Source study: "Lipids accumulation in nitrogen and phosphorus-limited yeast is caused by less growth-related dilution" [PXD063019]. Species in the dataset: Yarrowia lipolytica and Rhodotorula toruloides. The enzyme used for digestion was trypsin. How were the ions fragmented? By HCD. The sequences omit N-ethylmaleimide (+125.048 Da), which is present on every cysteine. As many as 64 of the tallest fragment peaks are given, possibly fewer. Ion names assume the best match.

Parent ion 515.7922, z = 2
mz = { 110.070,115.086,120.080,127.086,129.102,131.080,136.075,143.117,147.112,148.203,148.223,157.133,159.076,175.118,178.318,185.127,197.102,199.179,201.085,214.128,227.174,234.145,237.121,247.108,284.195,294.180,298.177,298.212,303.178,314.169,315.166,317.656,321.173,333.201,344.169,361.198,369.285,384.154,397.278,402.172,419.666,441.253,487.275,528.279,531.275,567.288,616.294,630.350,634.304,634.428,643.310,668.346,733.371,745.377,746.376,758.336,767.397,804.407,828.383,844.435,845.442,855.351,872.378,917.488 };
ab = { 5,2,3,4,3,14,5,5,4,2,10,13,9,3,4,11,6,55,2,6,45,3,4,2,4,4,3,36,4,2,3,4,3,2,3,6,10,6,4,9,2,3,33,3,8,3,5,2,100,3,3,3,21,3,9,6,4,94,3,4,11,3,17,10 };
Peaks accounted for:
147.112	y1 +K
234.145	y2 +S
321.173	y3 +S
634.304	y6 +PTD
317.656	y6++
733.371	y7 +V
804.407	y8 +A
917.488	y9 +L
227.174	b2 +LL
298.212	b3 +A
397.278	b4 +V
129.102	y1-H2O
616.294	y6-H2O
199.179	a2
369.285	a4
157.133	internal-LA-CO
185.127	internal-LA
284.195	internal-LAV
298.177	internal-VPT
Possible sequences:
  LLAVPTDSSK | very strong, 99%
Monoisotopic mass: 1029.5706 Da
Mass error: -0.8 ppm
Bonds covered: 7 of 9
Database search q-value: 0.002
Observed mass: 1029.570 Da
Specificity: one end was not made by the enzyme